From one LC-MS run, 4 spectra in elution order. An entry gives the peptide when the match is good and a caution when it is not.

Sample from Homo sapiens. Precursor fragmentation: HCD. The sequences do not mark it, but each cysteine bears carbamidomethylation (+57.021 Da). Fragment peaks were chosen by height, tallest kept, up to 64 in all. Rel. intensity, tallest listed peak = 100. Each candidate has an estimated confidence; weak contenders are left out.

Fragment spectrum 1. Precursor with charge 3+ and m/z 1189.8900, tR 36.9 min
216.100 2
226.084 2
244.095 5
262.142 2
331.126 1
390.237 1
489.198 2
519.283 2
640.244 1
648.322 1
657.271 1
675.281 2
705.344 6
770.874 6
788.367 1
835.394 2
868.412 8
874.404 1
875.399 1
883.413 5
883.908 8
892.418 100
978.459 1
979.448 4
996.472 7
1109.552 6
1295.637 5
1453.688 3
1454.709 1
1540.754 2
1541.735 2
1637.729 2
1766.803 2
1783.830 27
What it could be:
1. [Carbamyl]-N[Deamidated]SVFTTKWIWYWKNESGTWIQYGEEKDK - weak
2. [Carbamyl]-NSVFTTKWIWYWKNESGTWIQYGEEKDK at M+1 - very weak
The extra dalton could be deamidation or an isotope peak.
Protein match: Zinc finger CCCH-type antiviral protein 1 (ZC3HAV1, Q7Z2W4) | Position in protein: 600-627 | Organism: Homo sapiens | Precursor neutral mass: 3566.648 Da
Fragment matches (first sequence): {"internal NE-CO": 216.100, "internal NE-H2O": 226.084, "internal NE": 244.095, "y2": 262.142, "internal NES": 331.126, "y3": 390.237, "y4": 519.283, "y5": 648.322, "y6": 705.344, "y13(2+)": 770.874, "y14(2+)": 835.394, "y7": 868.412, "y15-H2O(2+)": 883.413, "y15-NH3(2+)": 883.908, "y15(2+)": 892.418, "y8-H2O": 978.459, "y8-NH3": 979.448, "y8": 996.472, "y9": 1109.552, "y10": 1295.637, "y13": 1540.754, "y15-NH3": 1766.803, "y15": 1783.830}

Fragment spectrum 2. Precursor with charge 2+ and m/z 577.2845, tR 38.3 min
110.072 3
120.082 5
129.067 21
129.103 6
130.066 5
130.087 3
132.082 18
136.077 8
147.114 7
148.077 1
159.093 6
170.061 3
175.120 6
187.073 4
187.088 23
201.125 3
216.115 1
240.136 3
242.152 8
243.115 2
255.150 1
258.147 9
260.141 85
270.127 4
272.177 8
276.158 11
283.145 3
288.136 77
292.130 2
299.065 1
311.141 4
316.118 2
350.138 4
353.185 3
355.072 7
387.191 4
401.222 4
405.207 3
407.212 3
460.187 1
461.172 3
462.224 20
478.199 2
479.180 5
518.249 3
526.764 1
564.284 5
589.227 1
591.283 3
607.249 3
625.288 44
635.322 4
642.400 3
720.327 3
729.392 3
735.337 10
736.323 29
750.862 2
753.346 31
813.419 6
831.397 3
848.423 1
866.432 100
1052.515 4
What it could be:
1. TWIQYGEEK - very strong
Precursor error: +8.1 ppm | Protein match: Zinc finger CCCH-type antiviral protein 1 (ZC3HAV1, Q7Z2W4) | Position in protein: 617-625 | Organism: Homo sapiens | Precursor neutral mass: 1152.554 Da | Order not fixed by the main ion series: G6-E7
Fragment matches: {"y1-H2O": 129.103, "y1-NH3": 130.087, "Y immonium": 136.077, "y1": 147.114, "W immonium": 159.093, "internal GE": 187.073, "internal IQ": 242.152, "y2-H2O": 258.147, "a2": 260.141, "b2-H2O": 270.127, "y2": 276.158, "b2": 288.136, "internal QY": 292.130, "internal GEE": 316.118, "internal YGE": 350.138, "y3-H2O": 387.191, "b3": 401.222, "y4": 462.224, "internal QYGE": 478.199, "internal YGEE": 479.180, "y8-NH3(2+)": 518.249, "y8(2+)": 526.764, "y5": 625.288, "y6-H2O": 735.337, "y6-NH3": 736.323, "y6": 753.346, "y7-H2O": 848.423, "y7": 866.432, "y8": 1052.515}

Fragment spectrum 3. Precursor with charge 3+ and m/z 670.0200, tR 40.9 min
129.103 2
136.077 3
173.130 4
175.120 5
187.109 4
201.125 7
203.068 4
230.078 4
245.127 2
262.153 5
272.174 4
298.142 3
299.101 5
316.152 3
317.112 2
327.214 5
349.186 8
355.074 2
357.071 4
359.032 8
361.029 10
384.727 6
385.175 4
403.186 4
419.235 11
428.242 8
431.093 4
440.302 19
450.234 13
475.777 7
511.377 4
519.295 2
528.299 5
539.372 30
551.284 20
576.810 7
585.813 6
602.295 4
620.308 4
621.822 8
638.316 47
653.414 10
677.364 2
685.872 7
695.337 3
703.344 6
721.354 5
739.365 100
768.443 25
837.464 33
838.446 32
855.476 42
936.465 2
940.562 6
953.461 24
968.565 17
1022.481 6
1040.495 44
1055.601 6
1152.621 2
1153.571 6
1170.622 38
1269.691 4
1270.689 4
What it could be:
1. RVALVNDSLSDVTSTTSSR - very strong
Precursor error: +7.4 ppm | Protein match: Zinc finger CCCH-type antiviral protein 1 (ZC3HAV1, Q7Z2W4) | Position in protein: 485-503 | Organism: Homo sapiens | Precursor neutral mass: 2007.038 Da | Order not fixed by the main ion series: R1-A3
Fragment matches: {"internal SL-CO": 173.130, "y1": 175.120, "internal SL": 201.125, "internal DS": 203.068, "internal ND": 230.078, "y2-NH3": 245.127, "y2": 262.153, "internal DSL-H2O": 298.142, "internal NDS-H2O": 299.101, "internal DSL": 316.152, "internal NDS": 317.112, "b3": 327.214, "y3": 349.186, "b7(2+)": 384.727, "internal DSLS": 403.186, "b8-H2O(2+)": 419.235, "b8(2+)": 428.242, "b4": 440.302, "y4": 450.234, "b9-H2O(2+)": 475.777, "a5": 511.377, "b10-H2O(2+)": 519.295, "b10(2+)": 528.299, "b5": 539.372, "y5": 551.284, "b11-H2O(2+)": 576.810, "b11(2+)": 585.813, "y6-H2O": 620.308, "y6": 638.316, "b6": 653.414, "b13-NH3(2+)": 677.364, "b13(2+)": 685.872, "y7-H2O": 721.354, "y7": 739.365, "b7": 768.443, "b8-H2O": 837.464, "b8-NH3": 838.446, "b8": 855.476, "a9": 940.562, "y9": 953.461, "b9": 968.565, "y10-H2O": 1022.481, "y10": 1040.495, "b10": 1055.601, "b11-H2O": 1152.621, "y11": 1153.571, "b11": 1170.622, "b12": 1269.691, "b12 M+1": 1270.689}

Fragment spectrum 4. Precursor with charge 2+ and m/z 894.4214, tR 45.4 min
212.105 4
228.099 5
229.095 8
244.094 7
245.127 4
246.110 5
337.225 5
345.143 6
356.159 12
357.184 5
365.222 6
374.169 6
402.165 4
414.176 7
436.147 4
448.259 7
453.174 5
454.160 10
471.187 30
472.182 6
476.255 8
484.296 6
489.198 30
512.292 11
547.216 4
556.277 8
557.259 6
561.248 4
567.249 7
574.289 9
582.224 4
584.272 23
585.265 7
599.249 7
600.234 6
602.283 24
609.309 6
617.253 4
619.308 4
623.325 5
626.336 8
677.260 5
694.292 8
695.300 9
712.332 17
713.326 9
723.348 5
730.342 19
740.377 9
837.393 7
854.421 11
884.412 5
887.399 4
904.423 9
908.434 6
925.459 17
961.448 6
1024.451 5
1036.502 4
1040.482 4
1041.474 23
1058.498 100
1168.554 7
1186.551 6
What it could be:
1. SGTQDIQPGPLFNNNAD - very strong
Precursor error: +9.0 ppm | Protein match: Zinc finger CCCH-type antiviral protein 1 (ZC3HAV1, Q7Z2W4) | Position in protein: 417-433 | Organism: Homo sapiens | Precursor neutral mass: 1786.828 Da | Order not fixed by the main ion series: S1-T3, P10-L11, N13-D17
Fragment matches: {"b3-H2O": 228.099, "internal NN": 229.095, "internal QD": 244.094, "b3": 246.110, "internal TQD": 345.143, "b4-H2O": 356.159, "internal PGPL": 365.222, "b4": 374.169, "internal GTQD": 402.165, "internal NNNA": 414.176, "b5-H2O": 471.187, "b5": 489.198, "internal PGPLF": 512.292, "y5": 547.216, "a6": 574.289, "b6-H2O": 584.272, "b6": 602.283, "internal PGPLFN": 626.336, "y6-NH3": 677.260, "y6": 694.292, "b7-H2O": 712.332, "b7-NH3": 713.326, "b7": 730.342, "b9": 884.412, "y8-NH3": 887.399, "y8": 904.423, "y9": 961.448, "y10-H2O": 1040.482, "y10-NH3": 1041.474, "y10": 1058.498, "y11-H2O": 1168.554, "y11": 1186.551}